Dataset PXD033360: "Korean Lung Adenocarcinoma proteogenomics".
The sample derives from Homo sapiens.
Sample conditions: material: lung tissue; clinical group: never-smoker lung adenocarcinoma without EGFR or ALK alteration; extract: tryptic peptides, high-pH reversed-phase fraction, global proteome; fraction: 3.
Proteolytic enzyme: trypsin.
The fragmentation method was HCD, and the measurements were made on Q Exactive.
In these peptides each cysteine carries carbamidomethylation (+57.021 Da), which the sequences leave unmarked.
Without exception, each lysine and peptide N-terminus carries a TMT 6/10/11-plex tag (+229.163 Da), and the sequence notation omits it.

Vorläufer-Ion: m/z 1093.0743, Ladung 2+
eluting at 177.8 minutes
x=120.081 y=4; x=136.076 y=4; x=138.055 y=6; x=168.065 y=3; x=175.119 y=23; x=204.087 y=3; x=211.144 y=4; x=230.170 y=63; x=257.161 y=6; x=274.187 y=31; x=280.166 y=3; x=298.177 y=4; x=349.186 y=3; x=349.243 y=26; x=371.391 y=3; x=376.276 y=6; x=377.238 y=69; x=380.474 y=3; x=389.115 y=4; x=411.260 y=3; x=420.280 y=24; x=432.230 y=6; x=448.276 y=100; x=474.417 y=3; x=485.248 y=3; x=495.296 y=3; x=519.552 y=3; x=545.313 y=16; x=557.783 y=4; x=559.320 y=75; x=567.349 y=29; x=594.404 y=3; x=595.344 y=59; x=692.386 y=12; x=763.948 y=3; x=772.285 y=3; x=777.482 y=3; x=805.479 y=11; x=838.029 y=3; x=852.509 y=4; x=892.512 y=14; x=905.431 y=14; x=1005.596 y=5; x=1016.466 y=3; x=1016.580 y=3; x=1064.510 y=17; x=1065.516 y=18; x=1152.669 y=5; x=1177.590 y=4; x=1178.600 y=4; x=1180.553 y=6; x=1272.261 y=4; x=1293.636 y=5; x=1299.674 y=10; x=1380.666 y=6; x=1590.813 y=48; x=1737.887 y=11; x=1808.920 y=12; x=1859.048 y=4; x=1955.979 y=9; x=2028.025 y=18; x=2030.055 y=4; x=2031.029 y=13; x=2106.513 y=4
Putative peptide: FAFPLSLFQGSSDGVEVR
Confidence in the match: 0.99
Other candidates: n/a
PTMs: only the fixed ones | Formula: C98[13C]4H154N23[15N]O29 | Error: -3.6 ppm | Backbone bonds with an ion: 11 of 17 | Source protein: Translation initiation factor eIF2B subunit epsilon (EIF2B5, Q13144) | Observed mass: 2184.134 Da | Residues the ladder does not order: P4-L5, G10-D13, G14-E16
Fragment ions: F immonium = 120.081 | y1 = 175.119 | int(PL) = 211.144 | tag ion = 230.170 | y2-NH3 = 257.161 | y2 = 274.187 | int(PLS-H2O) = 280.166 | int(PLS) = 298.177 | a1 = 349.243 | b1 = 377.238 | int(PLSL) = 411.260 | a2 = 420.280 | b2 = 448.276 | y5 = 559.320 | a3 = 567.349 | b3 = 595.344 | a5 = 777.482 | b5 = 805.479 | b6 = 892.512 | y9 = 905.431 | b7 = 1005.596 | y10-NH3 = 1016.466 | b8 = 1152.669 | y11 = 1180.553 | y12 = 1293.636 | y13 = 1380.666 | y15 = 1590.813 | y16 = 1737.887 | y17 = 1808.920